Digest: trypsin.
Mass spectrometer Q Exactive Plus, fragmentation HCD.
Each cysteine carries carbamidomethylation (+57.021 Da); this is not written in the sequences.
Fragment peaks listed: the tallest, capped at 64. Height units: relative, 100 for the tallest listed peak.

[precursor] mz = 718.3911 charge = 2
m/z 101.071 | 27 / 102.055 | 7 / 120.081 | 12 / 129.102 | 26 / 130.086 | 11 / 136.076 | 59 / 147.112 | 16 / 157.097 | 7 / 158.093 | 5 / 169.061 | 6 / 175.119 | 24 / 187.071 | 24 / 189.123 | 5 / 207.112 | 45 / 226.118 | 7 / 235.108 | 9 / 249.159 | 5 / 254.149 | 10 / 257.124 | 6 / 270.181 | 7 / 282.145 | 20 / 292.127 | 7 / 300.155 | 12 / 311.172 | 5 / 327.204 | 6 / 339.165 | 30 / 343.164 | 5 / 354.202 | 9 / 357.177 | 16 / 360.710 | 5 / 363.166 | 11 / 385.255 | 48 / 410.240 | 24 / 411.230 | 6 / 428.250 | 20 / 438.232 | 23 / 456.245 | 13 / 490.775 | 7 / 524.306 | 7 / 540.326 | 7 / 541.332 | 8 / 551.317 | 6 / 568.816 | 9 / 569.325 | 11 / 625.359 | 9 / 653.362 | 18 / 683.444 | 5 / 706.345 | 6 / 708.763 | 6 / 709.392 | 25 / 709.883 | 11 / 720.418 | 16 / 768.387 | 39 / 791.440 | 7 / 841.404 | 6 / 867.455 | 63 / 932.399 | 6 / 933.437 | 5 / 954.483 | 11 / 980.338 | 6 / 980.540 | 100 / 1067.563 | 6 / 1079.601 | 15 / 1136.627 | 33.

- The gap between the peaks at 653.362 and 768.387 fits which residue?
  The separation is 115.025, consistent with aspartate (D) at residue mass 115.027.

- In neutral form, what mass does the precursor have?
  Take the m/z, subtract 1.00728, multiply what remains by 2, and you get 1434.768 Da.

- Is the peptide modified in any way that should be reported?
  Nope.

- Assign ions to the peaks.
  m/z 102.06: a1
m/z 129.10: y1-H2O
m/z 130.09: y1-NH3
m/z 136.08: immonium Y
m/z 147.11: y1
m/z 157.10: internal GV
m/z 169.06: b2-H2O
m/z 187.07: b2
m/z 270.18: internal LGV
m/z 282.15: b3-H2O
m/z 300.16: b3
m/z 327.20: internal GLGV
m/z 339.17: b4-H2O
m/z 357.18: b4
m/z 428.25: a5
m/z 438.23: b5-H2O
m/z 456.25: b5
m/z 490.78: y8^2
m/z 541.33: a6
m/z 551.32: b6-H2O
m/z 568.82: y10^2
m/z 569.33: b6
m/z 625.36: y11^2
m/z 653.36: y5
m/z 709.39: precursor-H2O^2
m/z 709.88: precursor-NH3^2
m/z 768.39: y6
m/z 867.46: y7
m/z 980.54: y8
m/z 1079.60: y9
m/z 1136.63: y10

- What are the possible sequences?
  EGLGVLVDYNTKK
Confidence: 99%

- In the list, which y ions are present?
  y1, y5, y6, y7, y8, y9, y10 and y11.